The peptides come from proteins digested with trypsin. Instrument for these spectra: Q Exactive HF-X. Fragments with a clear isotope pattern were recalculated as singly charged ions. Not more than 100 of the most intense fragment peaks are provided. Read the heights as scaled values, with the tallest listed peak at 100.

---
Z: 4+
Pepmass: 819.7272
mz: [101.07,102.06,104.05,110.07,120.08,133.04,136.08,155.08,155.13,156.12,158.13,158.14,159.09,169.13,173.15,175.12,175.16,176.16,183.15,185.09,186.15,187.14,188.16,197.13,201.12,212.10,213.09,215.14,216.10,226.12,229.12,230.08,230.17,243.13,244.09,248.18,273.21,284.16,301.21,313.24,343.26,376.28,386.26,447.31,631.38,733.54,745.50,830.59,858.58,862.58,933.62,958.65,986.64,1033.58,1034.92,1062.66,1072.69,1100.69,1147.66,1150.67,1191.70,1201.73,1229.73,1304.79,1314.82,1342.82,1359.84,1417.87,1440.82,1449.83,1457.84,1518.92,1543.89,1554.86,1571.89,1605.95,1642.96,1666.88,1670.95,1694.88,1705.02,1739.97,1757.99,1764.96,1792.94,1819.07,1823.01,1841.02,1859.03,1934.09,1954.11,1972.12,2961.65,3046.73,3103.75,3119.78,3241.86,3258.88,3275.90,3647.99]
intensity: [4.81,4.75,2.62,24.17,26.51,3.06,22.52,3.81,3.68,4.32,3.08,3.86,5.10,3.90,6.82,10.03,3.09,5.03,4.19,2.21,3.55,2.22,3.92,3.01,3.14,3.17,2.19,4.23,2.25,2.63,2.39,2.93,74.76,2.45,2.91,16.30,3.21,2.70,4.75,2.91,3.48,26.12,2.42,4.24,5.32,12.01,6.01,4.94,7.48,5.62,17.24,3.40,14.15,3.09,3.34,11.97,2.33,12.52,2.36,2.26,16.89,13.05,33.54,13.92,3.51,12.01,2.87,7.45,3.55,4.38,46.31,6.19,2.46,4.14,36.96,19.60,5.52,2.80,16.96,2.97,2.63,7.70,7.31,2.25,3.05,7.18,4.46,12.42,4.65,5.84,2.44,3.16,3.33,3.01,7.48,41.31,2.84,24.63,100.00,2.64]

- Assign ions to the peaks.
  376.28 [y1]; 733.54 [y2]; 862.58 [y3]; 933.62 [y4]; 1062.66 [y5]; 1191.70 [y6]; 1304.79 [y7]; 1417.87 [y8]; 1518.92 [y9]; 1605.95 [y10]; 1705.02 [y11]; 1819.07 [y12]; 1934.09 [y13]; 301.21 [b1]; 745.50 [b3]; 858.58 [b4]; 986.64 [b5]; 1100.69 [b6]; 1229.73 [b7]; 1342.82 [b8]; 1457.84 [b9]; 1571.89 [b10]; 1670.95 [b11]; 1757.99 [b12]; 1859.03 [b13]; 1972.12 [b14]; 1440.82 [b9-NH3]; 1554.86 [b10-NH3]; 1739.97 [b12-H2O]; 1841.02 [b13-H2O]; 1954.11 [b14-H2O]; 273.21 [a1]; 830.59 [a4]; 958.65 [a5]; 1072.69 [a6]; 1201.73 [a7]; 1314.82 [a8]; 1543.89 [a10]; 1642.96 [a11]; 3275.90 [p]; 187.14 [internal TL-CO]; 197.13 [internal TL-H2O]; 201.12 [internal LD-CO]; 215.14 [internal TL]; 216.10 [internal NE-CO]; 229.12 [internal LD]; 230.08 [internal DN]; 243.13 [internal EL]; 244.09 [internal NE]; 101.07 [imm Q]; 102.06 [imm E]; 230.17 [whole tag]

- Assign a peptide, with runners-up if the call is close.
    (tmt)-ASK(tmt)LQNELDNVSTLLEEAEK(tmt)K(tmt) [99%]

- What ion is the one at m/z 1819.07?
  The m/z 1819.07 peak is y12, meaning the last 12 residues (NVSTLLEEAEKK), charge 1+.

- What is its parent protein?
  Myosin-10 (MYH10, P35580), residues 1282 to 1302.